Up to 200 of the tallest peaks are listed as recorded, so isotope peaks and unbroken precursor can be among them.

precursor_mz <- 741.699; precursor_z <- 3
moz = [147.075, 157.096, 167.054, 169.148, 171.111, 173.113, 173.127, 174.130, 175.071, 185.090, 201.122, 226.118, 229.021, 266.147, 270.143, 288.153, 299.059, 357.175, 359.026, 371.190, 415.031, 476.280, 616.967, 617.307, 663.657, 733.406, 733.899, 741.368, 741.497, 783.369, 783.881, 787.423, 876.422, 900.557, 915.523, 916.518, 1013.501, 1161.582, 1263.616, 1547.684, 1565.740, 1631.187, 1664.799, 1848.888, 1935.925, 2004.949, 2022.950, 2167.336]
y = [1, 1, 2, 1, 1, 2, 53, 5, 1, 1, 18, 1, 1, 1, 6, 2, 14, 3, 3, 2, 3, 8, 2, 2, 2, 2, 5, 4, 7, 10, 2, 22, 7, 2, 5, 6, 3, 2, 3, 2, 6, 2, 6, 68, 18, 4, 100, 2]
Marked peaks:
SS-28 internal	147.075
SP-28 internal	157.096
a2	173.127
a2 M+1	174.130
SS internal	175.071
SP internal	185.090
b2	201.122
b3-18	270.143
b3	288.153
b4-18	357.175
SPSV internal	371.190
y4	476.280
y14^2+	783.369
y7	787.423
y16^2+	876.422
y8	915.523
y10	1161.582
y14	1565.740
y15	1664.799
y17	1848.888
y18	1935.925
y19-18	2004.949
y19	2022.950
Shortlist:
- SISSPSVSSETMDKPVDLSTR - almost certain
Modified residues: none | Calculated monoisotopic mass: 2222.0736 Da | Share of listed intensity explained: 82% | Protein: E3 SUMO-protein ligase RanBP2 (RANBP2, P49792) | Precursor neutral mass: 2222.075 Da

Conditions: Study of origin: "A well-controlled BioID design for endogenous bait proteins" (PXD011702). organism=Homo sapiens. Conditions of this sample: strain: HCT116; material: cells; treatment: doxorubicin and biotin; dose: doxorubicin 1 µM; biotin 50 µM; time: 24 h; medium: McCoy's 5A with dialyzed FBS; extract: streptavidin enrichment of biotinylated proteins. Peptides were generated by digestion with trypsin. Instrument = Q Exactive. The peak lists were processed by MaxQuant, which moves fragments of known charge to their 1+ m/z.